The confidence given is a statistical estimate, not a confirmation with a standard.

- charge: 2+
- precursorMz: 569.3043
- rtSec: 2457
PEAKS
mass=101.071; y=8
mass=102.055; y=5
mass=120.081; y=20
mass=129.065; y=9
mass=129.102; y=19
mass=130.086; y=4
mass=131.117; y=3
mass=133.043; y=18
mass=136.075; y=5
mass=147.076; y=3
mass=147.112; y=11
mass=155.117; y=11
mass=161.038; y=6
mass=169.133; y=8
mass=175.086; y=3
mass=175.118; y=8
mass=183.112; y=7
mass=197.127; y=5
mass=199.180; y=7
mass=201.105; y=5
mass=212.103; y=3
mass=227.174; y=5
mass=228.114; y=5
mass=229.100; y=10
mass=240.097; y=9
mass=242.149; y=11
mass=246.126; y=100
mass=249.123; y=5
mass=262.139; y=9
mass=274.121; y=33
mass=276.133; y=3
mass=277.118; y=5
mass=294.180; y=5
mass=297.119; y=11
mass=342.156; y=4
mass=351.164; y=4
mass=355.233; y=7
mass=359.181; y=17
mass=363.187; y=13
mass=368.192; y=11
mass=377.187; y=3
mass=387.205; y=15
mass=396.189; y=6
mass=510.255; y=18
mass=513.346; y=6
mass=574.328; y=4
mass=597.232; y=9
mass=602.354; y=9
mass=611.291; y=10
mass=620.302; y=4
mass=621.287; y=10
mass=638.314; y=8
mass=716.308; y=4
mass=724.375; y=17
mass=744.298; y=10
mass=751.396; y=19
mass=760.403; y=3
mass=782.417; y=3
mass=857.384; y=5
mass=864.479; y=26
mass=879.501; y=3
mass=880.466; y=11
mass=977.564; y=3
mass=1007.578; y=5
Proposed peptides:
* C[+57.0215]LLLQFTDK (high)
Calculated monoisotopic mass: 1136.5900 Da
Cleavages seen: 8 of 8
Assigned peaks: 101.071 imm(Q), 120.081 imm(F), 129.102 y1-H2O+, 130.086 y1-NH3+, 133.043 a1+, 147.112 y1+, 199.180 internal LL-CO, 227.174 internal LL, 242.149 internal LQ, 246.126 a2+, 249.123 internal FT, 262.139 y2+, 274.121 b2+, 276.133 internal QF, 355.233 internal LLQ, 363.187 y3+, 387.205 b3+, 510.255 y4+, 620.302 y5-H2O+, 621.287 y5-NH3+, 638.314 y5+, 751.396 y6+, 864.479 y7+, 977.564 y8+

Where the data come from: The sample analysed here came from Homo sapiens. Sample details: run type: fraction series; strain: HCCLM3; material: cells; health: hepatocellular carcinoma; method: Q Exactive, data-dependent LC-MS/MS. Fragmentation by HCD.